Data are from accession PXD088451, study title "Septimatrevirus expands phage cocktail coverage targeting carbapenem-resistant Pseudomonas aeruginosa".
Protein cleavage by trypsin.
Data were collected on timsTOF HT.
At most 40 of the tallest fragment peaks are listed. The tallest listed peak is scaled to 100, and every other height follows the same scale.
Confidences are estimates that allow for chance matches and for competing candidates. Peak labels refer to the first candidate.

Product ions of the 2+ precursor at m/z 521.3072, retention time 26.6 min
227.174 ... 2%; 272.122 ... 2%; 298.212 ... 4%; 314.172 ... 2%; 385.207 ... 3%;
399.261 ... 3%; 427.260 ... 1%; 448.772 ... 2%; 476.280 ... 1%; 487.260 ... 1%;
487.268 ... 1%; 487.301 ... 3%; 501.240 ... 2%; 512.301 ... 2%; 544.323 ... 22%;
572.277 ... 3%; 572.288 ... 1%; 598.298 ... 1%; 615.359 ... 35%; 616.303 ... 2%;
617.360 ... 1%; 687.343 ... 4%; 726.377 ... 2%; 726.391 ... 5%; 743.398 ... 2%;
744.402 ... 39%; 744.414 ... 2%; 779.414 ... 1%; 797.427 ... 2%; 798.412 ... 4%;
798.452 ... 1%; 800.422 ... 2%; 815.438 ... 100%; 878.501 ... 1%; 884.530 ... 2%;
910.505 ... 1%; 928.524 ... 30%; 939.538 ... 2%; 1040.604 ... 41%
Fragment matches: y4 (487.301), y5 +G (544.323), y6 +A (615.359), y7 +E (744.402), y8 +A (815.438), y9 +L (928.524), b2 +IL (227.174), b3 +A (298.212), b4 +E (427.260), b8 (798.452), y7-H2O (726.391), y8-H2O (797.427), y8-NH3 (798.412), y9-H2O (910.505), a4 (399.261), precursor-H2O^2+ (512.301), int. LAE (314.172), int. LAEA (385.207)
Proposed sequence: ILAEAGSRPK (almost certain)
Molecular formula: C45H80N14O14; Monoisotopic mass: 1040.5978 Da; Precursor error: +1.9 ppm; Share of listed intensity explained: 77%; Bond coverage: 7 of 9